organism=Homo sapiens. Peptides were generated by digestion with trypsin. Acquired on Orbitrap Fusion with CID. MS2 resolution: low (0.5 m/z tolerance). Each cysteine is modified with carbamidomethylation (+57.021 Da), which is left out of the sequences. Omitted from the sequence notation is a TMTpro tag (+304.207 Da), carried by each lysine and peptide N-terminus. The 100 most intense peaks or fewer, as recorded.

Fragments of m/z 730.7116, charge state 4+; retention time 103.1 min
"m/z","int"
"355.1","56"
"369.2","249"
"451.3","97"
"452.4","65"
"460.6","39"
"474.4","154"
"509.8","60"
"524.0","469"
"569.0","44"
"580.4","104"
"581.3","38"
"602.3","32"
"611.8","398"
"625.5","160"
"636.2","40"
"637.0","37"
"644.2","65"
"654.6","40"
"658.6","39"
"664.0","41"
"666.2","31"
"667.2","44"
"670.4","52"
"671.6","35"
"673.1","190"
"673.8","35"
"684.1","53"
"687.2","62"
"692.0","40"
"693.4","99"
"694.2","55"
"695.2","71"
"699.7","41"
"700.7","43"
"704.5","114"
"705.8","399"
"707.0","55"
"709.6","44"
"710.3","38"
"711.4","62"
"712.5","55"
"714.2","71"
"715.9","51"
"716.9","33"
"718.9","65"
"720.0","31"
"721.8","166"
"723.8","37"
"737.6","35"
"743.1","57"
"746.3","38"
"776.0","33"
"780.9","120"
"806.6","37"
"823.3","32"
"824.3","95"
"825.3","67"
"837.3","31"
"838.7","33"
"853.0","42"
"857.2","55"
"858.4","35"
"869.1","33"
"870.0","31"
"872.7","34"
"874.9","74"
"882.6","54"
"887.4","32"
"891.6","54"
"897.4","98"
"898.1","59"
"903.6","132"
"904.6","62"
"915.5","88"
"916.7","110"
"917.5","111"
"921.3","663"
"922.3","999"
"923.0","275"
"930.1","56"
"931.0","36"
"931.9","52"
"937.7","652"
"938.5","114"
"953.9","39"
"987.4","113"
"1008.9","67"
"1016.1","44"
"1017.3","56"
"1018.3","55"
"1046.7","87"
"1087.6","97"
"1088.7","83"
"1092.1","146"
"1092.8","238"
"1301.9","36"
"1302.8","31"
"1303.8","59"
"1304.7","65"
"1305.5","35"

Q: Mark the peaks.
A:
451.3 y1 +K
580.4 y2 +E
693.4 y3 +L
903.6 y5 +PL
1087.6 y7 +PS
937.7 y11++
625.5 y11+++
987.4 y12++ +V
1092.1 y14++ +PI
737.6 b1 +K
369.2 b1++
474.4 b3++ +PI
1046.7 b4 +V
524.0 b4++
917.5 b8++
611.8 b8+++
673.1 b10+++ +PS
705.8 b11+++ +P
780.9 b13+++ +LL
581.3 y2 13C
904.6 y5 13C
1088.7 y7 13C

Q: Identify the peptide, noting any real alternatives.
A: KPIVPQKEPSPLLEK
Certainty: near certain

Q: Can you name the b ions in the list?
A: b1, b3, b4, b8, b10, b11 and b13.

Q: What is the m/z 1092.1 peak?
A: The peak at m/z 1092.1 is y14++: the last 14 residues (PIVPQKEPSPLLEK), charge 2+.